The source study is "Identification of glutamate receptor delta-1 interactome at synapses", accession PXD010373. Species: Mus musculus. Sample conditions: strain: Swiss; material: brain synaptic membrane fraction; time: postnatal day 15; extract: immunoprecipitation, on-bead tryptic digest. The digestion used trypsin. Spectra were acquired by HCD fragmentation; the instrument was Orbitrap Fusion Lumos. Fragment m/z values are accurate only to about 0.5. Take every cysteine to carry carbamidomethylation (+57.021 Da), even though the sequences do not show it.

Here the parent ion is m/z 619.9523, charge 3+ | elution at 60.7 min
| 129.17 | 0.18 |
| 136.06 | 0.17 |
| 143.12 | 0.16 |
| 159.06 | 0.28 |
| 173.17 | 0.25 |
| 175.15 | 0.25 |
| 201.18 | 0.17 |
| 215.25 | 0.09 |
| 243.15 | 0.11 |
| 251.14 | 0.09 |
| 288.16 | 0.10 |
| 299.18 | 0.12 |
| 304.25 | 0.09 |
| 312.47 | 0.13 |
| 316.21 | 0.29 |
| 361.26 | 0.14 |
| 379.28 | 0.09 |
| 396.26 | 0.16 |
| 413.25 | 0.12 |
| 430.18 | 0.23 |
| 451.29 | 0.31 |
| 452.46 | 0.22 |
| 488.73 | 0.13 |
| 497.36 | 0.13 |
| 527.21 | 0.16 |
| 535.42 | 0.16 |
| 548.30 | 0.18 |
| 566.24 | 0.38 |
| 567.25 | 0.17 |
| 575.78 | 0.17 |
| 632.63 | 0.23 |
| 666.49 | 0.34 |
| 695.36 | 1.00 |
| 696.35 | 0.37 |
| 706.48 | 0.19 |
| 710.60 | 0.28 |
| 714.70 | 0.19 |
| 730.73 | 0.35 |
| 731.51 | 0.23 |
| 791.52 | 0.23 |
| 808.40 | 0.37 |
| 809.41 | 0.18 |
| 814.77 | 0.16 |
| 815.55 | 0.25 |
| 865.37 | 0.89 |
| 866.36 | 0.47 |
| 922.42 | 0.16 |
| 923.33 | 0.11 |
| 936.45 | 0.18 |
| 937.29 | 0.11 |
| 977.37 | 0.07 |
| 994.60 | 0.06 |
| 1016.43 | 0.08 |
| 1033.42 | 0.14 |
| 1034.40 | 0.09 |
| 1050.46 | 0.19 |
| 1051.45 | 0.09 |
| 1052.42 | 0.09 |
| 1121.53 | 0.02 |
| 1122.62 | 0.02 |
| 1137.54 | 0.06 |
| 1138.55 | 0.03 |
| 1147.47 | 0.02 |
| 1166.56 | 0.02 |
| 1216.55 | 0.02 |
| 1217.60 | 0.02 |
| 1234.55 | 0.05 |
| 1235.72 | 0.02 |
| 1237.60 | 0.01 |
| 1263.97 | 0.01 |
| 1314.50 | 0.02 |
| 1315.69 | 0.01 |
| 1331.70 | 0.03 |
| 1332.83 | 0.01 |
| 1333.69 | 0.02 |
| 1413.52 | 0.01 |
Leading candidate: WENPPPSNAGLEDFER
Match probability: 99%
Modifications: none
Chemical formula: C82H116N22O28
Calculated monoisotopic mass: 1856.8329 Da
Mass error: +1.1 ppm
Intensity explained: 58%
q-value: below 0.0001
Source protein: cAMP-dependent protein kinase catalytic subunit beta (Prkacb, P68181)
Position in protein: 31-46
Organism: Mus musculus
Peak annotations: 159.06 (Imm-W); 175.15 (y1); 288.16 (a2); 304.25 (y2); 316.21 (b2); 413.25 (b3-NH3); 430.18 (b3); 451.29 (y3); 497.36 (b9++); 527.21 (b4); 548.30 (y4-H2O); 566.24 (y4); 567.25 (y4 13C); 666.49 (y12++); 695.36 (y5); 696.35 (y5 13C); 714.70 (y13++); 808.40 (y6 or b7); 865.37 (y7); 866.36 (y7 13C); 922.42 (b8); 923.33 (b8 13C); 936.45 (y8); 937.29 (y8 13C); 1033.42 (b10-NH3 or y9-NH3); 1050.46 (y9 or b10); 1137.54 (y10); 1138.55 (y10 13C); 1234.55 (y11); 1235.72 (y11 13C); 1331.70 (y12); 1332.83 (y12 13C)